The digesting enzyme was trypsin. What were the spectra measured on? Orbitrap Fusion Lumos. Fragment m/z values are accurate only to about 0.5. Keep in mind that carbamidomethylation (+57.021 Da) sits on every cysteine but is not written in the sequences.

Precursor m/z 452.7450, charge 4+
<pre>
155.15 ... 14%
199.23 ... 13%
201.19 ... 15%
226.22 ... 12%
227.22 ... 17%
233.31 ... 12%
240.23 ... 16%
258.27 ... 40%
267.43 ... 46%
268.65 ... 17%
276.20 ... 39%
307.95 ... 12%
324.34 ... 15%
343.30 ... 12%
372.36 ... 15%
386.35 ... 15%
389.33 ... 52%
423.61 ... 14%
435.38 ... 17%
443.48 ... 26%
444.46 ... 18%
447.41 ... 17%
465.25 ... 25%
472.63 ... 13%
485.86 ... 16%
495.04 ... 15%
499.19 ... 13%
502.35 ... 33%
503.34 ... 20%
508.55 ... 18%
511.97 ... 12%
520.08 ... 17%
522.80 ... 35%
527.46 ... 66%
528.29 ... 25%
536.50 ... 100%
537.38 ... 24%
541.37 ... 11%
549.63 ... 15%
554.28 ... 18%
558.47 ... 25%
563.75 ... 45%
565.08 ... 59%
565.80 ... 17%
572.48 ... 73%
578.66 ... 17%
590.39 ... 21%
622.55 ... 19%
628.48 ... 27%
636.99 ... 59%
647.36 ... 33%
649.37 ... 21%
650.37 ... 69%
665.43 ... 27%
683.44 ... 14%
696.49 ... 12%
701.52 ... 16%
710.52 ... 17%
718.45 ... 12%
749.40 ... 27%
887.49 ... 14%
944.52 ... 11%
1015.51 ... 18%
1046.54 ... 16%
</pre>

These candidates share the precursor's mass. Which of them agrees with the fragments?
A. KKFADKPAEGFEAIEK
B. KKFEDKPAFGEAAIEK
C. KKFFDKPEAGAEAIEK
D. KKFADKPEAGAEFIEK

Option D: KKFADKPEAGAEFIEK. Ion matches (b and y): 12 for A, 9 for B, 5 for C and 17 for D.

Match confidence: confident
What each peak is: 276.20 -> y2 | 389.33 -> y3 | 536.50 -> y4 | 665.43 -> y5 | 590.39 -> b5 | 718.45 -> b6 | 944.52 -> b8 | 508.55 -> b9++ | 572.48 -> b11++ | 636.99 -> b12++ | 710.52 -> b13++ | 647.36 -> y5-H2O | 240.23 -> b2-NH3 | 386.35 -> b3-H2O | 447.41 -> a4 | 701.52 -> b13-H2O++ or b6-NH3 | 537.38 -> y4 M+1